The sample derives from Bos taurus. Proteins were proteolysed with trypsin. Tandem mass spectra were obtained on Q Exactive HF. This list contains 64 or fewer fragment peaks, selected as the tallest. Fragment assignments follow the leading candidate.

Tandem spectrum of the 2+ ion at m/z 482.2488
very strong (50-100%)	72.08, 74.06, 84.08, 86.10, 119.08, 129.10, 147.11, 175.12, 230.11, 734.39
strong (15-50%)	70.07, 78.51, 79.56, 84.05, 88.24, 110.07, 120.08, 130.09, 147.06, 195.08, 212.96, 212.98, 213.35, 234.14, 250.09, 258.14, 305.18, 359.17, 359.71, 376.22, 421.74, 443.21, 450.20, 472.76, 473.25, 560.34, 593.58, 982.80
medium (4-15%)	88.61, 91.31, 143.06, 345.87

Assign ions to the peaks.
74.06 a1 | 84.05 immonium Q-NH3 | 84.08 immonium K-NH3 | 86.10 immonium L/I | 129.10 y1-H2O | 130.09 y1-NH3 | 147.11 y1 | 230.11 b2 | 234.14 y2 | 305.18 y3 | 359.17 internal-C[Propionamide]AL | 376.22 y4 | 473.25 parent-H2O++ | 560.34 y6 | 734.39 y7

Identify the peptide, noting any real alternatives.
#1 TQC[Propionamide]ALAASK [0.99]